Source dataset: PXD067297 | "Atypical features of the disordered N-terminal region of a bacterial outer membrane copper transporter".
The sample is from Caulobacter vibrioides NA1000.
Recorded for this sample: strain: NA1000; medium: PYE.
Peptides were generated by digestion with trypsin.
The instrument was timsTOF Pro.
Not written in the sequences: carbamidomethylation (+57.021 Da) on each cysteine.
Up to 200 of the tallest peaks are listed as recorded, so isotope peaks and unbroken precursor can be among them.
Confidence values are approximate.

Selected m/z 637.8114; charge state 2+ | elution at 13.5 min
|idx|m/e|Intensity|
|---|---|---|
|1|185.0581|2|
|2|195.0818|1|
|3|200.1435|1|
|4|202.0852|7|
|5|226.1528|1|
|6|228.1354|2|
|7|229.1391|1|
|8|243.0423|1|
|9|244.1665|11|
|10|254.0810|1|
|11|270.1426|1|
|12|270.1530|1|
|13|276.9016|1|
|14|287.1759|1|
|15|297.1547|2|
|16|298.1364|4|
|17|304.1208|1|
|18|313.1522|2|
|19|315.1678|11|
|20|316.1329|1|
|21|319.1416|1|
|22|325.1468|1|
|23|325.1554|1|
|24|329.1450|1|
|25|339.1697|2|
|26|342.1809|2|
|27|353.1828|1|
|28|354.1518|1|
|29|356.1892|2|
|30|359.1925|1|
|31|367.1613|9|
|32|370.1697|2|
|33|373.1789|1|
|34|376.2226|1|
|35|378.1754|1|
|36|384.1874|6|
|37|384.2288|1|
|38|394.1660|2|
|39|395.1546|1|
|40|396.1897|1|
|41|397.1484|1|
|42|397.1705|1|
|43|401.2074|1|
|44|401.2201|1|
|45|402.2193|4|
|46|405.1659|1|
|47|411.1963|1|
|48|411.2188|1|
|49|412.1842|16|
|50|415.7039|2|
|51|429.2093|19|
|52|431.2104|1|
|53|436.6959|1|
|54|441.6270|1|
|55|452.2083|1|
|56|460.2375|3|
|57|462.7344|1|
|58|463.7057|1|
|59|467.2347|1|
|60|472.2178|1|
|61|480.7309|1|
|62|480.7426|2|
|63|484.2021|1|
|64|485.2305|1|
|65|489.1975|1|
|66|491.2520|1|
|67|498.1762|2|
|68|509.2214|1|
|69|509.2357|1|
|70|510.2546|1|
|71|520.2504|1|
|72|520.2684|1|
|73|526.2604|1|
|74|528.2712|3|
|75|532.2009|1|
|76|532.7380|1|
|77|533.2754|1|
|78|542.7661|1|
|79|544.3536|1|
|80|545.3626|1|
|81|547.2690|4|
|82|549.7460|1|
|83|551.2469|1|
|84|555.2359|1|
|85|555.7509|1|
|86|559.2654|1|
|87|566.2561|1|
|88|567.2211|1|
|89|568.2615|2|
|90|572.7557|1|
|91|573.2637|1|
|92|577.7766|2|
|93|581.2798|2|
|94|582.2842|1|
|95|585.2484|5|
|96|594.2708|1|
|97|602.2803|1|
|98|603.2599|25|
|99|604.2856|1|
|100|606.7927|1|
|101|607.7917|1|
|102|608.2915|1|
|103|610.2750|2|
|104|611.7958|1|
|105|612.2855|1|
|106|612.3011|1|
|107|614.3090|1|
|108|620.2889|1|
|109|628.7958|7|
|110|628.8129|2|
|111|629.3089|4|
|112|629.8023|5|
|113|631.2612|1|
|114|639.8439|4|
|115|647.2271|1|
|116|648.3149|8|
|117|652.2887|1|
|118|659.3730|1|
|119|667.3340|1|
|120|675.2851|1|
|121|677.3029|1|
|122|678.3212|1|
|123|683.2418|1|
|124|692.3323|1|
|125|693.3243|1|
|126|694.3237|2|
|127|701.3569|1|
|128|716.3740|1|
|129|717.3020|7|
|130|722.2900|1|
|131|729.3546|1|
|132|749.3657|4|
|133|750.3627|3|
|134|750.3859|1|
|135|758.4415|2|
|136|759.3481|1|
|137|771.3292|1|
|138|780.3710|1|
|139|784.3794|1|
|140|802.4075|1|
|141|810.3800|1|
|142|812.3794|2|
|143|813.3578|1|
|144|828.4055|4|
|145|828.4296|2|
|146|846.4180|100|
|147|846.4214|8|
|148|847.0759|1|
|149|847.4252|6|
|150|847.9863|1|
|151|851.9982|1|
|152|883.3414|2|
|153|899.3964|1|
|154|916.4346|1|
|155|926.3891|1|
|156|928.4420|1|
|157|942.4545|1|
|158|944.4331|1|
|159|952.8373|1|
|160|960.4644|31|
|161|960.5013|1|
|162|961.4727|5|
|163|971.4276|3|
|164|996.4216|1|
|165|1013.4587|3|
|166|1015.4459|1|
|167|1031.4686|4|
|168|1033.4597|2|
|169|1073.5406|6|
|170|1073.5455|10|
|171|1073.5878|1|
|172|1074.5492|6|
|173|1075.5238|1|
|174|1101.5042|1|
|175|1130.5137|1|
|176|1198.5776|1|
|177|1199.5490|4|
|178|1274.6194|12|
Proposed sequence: SNLNPTTSTDPK
Certainty: 0.99
Mods: none | Formula: C52H87N15O22 | Calculated monoisotopic mass: 1273.6150 Da | Intensity explained: 44% | Source protein: TonB-dependent receptor (CCNA_01830, A0A0H3CAE7) | Organism: Caulobacter vibrioides | Observed mass: 1273.608 Da
Peaks accounted for:
244.1665  y2 +PK
359.1925  y3 +D
460.2375  y4 +T
547.2690  y5 +S
648.3149  y6 +T
749.3657  y7 +T
846.4214  y8 +P
960.4644  y9 +N
480.7309  y9²⁺
1073.5455  y10 +L
202.0852  b2 +SN
315.1678  b3 +L
429.2093  b4 +N
526.2604  b5 +P
916.4346  b9
1031.4686  b10 +D
226.1528  y2-H2O
828.4055  y8-H2O
942.4545  y9-H2O
472.2178  y9-NH3²⁺
528.2712  y10-H2O²⁺
185.0581  b2-NH3
297.1547  b3-H2O
298.1364  b3-NH3
411.1963  b4-H2O
412.1842  b4-NH3
509.2357  b5-NH3
610.2750  b6-NH3
899.3964  b9-NH3
1013.4587  b10-H2O
287.1759  a3
628.8129  p-H2O²⁺
629.3089  p-NH3²⁺
1274.6194  p
313.1522  int. NPT
603.2599  int. PTTSTD
750.3627  y7 M+1
847.4252  y8 M+1
961.4727  y9 M+1
1074.5492  y10 M+1